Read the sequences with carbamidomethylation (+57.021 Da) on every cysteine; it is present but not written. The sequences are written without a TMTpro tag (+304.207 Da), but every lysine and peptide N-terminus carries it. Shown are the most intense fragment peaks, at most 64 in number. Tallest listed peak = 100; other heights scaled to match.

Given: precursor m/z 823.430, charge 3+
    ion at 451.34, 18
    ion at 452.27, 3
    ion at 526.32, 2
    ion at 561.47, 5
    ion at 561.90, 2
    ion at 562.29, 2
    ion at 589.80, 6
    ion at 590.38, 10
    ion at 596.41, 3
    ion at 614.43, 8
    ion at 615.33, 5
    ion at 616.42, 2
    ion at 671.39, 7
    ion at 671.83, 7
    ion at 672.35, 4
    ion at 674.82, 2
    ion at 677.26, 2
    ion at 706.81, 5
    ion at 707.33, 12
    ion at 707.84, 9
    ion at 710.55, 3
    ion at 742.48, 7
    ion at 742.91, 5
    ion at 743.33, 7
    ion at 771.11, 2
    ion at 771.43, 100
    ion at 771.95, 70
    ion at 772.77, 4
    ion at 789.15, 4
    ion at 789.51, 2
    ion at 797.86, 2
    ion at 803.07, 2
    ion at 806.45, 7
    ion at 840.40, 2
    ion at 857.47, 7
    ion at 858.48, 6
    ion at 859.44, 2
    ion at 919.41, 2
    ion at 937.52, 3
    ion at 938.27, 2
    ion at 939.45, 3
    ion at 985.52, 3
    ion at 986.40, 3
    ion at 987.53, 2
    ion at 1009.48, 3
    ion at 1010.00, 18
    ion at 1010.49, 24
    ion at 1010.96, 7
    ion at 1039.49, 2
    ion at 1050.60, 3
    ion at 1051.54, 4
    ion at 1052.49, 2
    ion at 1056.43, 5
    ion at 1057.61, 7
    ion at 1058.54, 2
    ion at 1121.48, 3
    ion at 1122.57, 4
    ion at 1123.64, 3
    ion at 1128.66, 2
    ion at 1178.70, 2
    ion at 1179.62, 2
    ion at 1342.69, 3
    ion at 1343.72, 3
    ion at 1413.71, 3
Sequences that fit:
1) TTDDSILAGYAAQDQYK 0.90
Chemical formula: C96[13C]14H172N22[15N]4O37
Explained intensity: 19%
Cleavages seen: 11 of 16
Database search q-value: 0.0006
Source protein: Glutamate-binding protein of ABC transporter system (KY5_5909c, A0A291QHD0)
Residues: 192-208
Species: Streptomyces formicae
Observed mass: 2467.268 Da
Residues the ladder does not order: T1-I6
Fragment annotation: 451.34 is y1+ | 707.33 is b11++ | 614.43 is y2+ | 857.47 is y4+ | 742.48 is y3+ | 671.39 is b10++ | 589.80 is b9++ | 561.47 is b8++ | 985.52 is y5+ | 596.41 is y2-H2O+ | 452.27 is y1+ iso1 | 937.52 is b6+ | 1009.48 is b16++ | 1050.60 is b7+ | 1178.70 is b9+

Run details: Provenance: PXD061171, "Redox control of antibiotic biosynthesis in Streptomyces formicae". The sample derives from Streptomyces formicae. Sample conditions: material: whole-cell biomass; medium: SFM agar; time: 5 days growth. Proteolysis was carried out with trypsin. Fragment spectra were generated by CID and measured on Orbitrap Eclipse. Low-resolution MS/MS; allow 0.5 m/z on fragment masses.